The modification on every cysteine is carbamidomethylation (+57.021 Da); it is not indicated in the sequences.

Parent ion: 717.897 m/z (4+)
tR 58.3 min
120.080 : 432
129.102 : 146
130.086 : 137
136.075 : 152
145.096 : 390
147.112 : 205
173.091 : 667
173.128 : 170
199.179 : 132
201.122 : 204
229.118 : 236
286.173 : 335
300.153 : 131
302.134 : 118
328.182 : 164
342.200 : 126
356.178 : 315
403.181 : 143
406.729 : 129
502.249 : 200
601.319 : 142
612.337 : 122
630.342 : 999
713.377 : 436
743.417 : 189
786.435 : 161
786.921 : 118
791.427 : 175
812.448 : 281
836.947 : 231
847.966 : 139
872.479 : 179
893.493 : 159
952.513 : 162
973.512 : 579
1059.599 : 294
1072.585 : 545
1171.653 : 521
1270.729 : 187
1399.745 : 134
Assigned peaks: y1 147.112, y5 630.342, y6 743.417, y7 872.479, y8 973.512, y9 1072.585, y10 1171.653, y11 1270.729, y12 1399.745, y14^2 786.435, y15^2 836.947, y16^2 893.493, b2 173.091, b3 286.173, b8 713.377, b9 812.448, y1-H2O 129.102, y1-NH3 130.086, y5-H2O 612.337, b11-H2O 952.513, a2 145.096, internal-SL-CO 173.128, internal-SL 201.122, internal-LD 229.118, internal-LDA 300.153, internal-TAE 302.134, internal-EVV 328.182, internal-LLD 342.200, internal-TTAE 403.181
Peptide: TALLDAAGVASLLTTAEVVVTEIPKEEK, 0.99
Formula: C127H218N30O44
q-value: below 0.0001
Observed mass: 2867.559 Da

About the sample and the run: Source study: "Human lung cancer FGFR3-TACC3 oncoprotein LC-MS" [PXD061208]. Sample origin: Homo sapiens. Recorded for this sample: strain: A549; material: cell lysate immunoprecipitate; extract: anti-FLAG immunoprecipitation. Digestion: trypsin. Instrument: Orbitrap Exploris 480, HCD.